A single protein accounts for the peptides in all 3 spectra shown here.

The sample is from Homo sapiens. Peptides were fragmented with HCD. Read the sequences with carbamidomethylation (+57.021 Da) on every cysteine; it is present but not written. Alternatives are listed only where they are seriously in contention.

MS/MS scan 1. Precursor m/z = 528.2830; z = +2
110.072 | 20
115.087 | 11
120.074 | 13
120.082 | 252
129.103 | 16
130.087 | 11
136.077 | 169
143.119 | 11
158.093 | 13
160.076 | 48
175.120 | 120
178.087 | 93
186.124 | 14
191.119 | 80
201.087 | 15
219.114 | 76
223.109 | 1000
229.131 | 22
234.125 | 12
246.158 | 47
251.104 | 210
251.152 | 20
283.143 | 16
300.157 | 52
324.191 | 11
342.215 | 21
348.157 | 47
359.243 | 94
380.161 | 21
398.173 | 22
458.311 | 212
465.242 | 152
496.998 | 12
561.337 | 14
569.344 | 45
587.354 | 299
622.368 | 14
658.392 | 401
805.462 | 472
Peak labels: {"y1": 175.120, "y2": 246.158, "y3": 359.243, "y4": 458.311, "y5": 587.354, "y6": 658.392, "y7": 805.462, "b2": 251.104, "b3": 398.173, "y1-NH3": 158.093, "y2-NH3": 229.131, "y3-NH3": 342.215, "y5-H2O": 569.344, "b3-H2O": 380.161, "a2": 223.109, "internal-FA-CO": 191.119, "internal-AE": 201.087, "internal-FA": 219.114, "internal-AEV": 300.157, "internal-FAE": 348.157, "imm. F": 120.082, "imm. Y": 136.077}
Top hit: SYFAEVLAR
Reliability: 99%

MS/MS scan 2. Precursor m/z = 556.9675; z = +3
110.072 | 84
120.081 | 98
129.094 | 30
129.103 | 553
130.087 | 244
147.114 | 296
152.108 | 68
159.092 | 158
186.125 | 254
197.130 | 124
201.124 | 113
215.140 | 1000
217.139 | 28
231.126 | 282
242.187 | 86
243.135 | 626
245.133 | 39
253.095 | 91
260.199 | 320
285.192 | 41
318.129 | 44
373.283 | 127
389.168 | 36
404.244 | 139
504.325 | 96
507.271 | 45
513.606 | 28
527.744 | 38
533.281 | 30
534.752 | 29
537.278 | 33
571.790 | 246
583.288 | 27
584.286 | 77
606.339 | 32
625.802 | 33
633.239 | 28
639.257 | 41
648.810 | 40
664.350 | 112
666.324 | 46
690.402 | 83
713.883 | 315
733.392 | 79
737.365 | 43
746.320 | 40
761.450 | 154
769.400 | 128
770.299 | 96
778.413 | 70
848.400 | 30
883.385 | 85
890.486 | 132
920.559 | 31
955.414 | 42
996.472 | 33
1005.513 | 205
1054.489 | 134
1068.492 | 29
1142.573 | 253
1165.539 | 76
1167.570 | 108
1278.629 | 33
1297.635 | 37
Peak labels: {"y1": 147.114, "y2": 260.199, "y3": 373.283, "y4": 504.325, "y5": 690.402, "y6": 761.450, "y7": 890.486, "y8": 1005.513, "y9": 1142.573, "y9++": 571.790, "y11++": 664.350, "y12++": 713.883, "y13++": 778.413, "b2": 243.135, "b10++": 583.288, "b11++": 648.810, "y1-H2O": 129.103, "y1-NH3": 130.087, "y2-H2O": 242.187, "y13-H2O++": 769.400, "a2": 215.140, "internal-GK": 186.125, "internal-MI-CO": 217.139, "internal-MI": 245.133, "internal-HD": 253.095, "internal-VGK": 285.192, "internal-WM": 318.129, "internal-AWM": 389.168, "imm. H": 110.072, "imm. W": 159.092}
Top hit: LEVGKHDEAWMILK
Reliability: 99%

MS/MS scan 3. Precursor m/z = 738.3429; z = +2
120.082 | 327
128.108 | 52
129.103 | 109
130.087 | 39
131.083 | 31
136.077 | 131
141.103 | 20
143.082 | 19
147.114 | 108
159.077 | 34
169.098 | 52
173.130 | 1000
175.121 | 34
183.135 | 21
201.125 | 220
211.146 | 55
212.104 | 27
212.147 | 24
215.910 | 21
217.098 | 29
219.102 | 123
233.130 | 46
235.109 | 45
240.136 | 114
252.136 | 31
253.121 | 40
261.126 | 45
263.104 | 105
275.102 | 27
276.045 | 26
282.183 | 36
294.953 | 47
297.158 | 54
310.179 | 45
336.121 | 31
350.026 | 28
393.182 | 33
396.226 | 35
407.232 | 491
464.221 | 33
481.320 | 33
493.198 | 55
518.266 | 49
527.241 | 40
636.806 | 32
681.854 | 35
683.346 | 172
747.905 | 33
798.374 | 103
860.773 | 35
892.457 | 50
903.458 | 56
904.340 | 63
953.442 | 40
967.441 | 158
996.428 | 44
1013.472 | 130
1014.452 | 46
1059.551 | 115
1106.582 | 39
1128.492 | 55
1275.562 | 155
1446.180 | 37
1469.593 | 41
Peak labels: {"y1": 147.114, "y2": 310.179, "y3": 407.232, "y5": 683.346, "y6": 798.374, "y8": 1013.472, "y9": 1128.492, "y10": 1275.562, "b2": 201.125, "y1-H2O": 129.103, "y1-NH3": 130.087, "y4-H2O": 518.266, "a2": 173.130, "internal-PY-CO": 233.130, "internal-FD-CO": 235.109, "internal-PY": 261.126, "internal-FD": 263.104, "internal-TDFE": 493.198, "imm. F": 120.082, "imm. Y": 136.077}
Top hit: TVFDNTDFEPYK
Reliability: 99%

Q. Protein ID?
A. Synaptic vesicle glycoprotein 2C (SV2C, Q496J9).

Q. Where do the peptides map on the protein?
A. SYFAEVLAR (264-272), LEVGKHDEAWMILK (348-361), TVFDNTDFEPYK (540-551).

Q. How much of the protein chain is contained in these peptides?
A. 35 of 727 residues, which is 5%.